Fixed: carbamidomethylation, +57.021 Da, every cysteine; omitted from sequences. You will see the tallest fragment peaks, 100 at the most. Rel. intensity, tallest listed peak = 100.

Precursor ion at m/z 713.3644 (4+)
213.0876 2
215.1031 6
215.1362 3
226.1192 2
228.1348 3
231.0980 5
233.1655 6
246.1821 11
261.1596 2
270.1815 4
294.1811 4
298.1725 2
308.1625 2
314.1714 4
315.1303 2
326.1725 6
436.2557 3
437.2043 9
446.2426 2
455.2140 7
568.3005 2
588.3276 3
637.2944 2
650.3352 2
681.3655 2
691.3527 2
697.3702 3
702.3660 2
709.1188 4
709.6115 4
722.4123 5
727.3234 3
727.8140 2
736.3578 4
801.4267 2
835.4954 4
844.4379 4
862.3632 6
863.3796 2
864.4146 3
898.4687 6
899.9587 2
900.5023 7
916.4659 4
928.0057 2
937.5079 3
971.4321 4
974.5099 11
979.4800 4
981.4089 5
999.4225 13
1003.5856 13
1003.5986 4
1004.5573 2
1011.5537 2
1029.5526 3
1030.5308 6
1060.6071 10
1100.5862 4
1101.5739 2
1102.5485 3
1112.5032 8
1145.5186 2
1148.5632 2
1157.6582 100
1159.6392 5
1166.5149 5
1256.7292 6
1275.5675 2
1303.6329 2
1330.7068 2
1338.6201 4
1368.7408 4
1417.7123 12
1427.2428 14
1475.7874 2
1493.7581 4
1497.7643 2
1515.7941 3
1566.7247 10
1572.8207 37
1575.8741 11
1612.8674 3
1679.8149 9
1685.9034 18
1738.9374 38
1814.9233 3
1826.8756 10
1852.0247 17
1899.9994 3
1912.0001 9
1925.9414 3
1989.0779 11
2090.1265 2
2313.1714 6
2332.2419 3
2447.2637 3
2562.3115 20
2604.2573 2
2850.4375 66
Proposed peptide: CKDDELTHLYTLILRPDQTYEVK [near certain, 99%]
PTMs: only the fixed ones
Molecular formula: C126H200N32O41S
Calculated mass: 2849.4269 Da
Mass error: +0.5 ppm
Bonds covered: 12 of 22
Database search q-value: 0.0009
Species: Danio rerio
Order not shown by the fragments: C1-K2, E5-L6, T11-L12, I13-R15, P16-T19, Y20-E21, V22-K23
Identified fragments: precursor = 2850.4375, y(14) = 1738.9374, y(21) = 2562.3115, y(15) = 1852.0247, b(8) = 999.4225, y(13) = 1575.8741, y(16) = 1989.0779, y(2) = 246.1821, b(9) = 1112.5032, b(19) = 2313.1714, b(7) = 862.3632, b(8)-H2O = 981.4089, y(8) = 979.4800, b(12)-H2O++ = 736.3578, precursor-NH3++++ = 709.1188, y(20) = 2447.2637, y(7)-H2O = 864.4146, y(19) = 2332.2419, y(17)+++ = 697.3702, b(10) = 1275.5675, b(19)-NH3++ = 1148.5632, y(17) = 2090.1265, y(11)++ = 681.3655

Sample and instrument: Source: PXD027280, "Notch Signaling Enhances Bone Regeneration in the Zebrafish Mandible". The biological source of the sample is Danio rerio. Recorded for this sample: material: regenerating mandible tissue. The digesting enzyme was trypsin. MS/MS acquired on Q Exactive HF. Fragments with a clear isotope pattern were recalculated as singly charged ions.